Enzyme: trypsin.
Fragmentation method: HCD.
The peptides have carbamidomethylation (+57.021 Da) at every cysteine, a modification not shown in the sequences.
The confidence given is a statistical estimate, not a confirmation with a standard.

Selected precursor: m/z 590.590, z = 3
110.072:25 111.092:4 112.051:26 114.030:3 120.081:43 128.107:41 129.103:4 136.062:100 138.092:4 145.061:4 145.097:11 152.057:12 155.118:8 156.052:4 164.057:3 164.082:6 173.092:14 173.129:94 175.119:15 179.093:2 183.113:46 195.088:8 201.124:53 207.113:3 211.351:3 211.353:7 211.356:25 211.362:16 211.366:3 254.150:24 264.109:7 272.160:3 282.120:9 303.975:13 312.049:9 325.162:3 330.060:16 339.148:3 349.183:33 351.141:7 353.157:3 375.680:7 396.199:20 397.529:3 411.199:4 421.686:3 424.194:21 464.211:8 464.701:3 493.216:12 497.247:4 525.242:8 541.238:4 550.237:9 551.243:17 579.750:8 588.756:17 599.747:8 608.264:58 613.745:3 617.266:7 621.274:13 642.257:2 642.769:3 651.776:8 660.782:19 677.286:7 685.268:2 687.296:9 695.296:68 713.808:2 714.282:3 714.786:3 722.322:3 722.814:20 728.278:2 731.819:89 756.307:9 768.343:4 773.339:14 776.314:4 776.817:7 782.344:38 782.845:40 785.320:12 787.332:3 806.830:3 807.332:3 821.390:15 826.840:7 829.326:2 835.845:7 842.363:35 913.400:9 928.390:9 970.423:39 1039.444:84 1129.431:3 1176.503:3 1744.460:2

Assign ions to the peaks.
mz,ion
175.119,y1 +R
349.183,y3 +SS
464.211,y4 +D
551.243,y5 +S
608.264,y6 +G
695.296,y7 +S
842.363,y8 +F
421.686,y8++
913.400,y9 +A
970.423,y10 +G
642.257,y12++ +H(ox)C
714.282,y14++ +SG
785.320,y16++ +AA
835.845,y17++ +T
201.124,b2 +VT
272.160,b3 +A
928.390,b10
464.701,b10++
677.286,y7-H2O
339.148,y7-H2O++
776.314,y16-H2O++
826.840,y17-H2O++
183.113,b2-H2O
254.150,b3-H2O
173.129,a2
145.061,int SG
145.097,int TA-CO
173.092,int TA
110.072,immonium H
120.081,immonium F
714.786,y14++ M+1

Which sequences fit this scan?
#1 VTAASGH(ox)CGAFSGSDSSR (high)

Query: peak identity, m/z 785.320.
At m/z 785.320: y16++, corresponding to the last 16 residues (AASGHCGAFSGSDSSR), charge 2+.

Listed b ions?
b2, b3 and b10.

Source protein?
Constitutive coactivator of PPAR-gamma-like protein 1 (FAM120A, Q6A0A9), residues 910 to 927.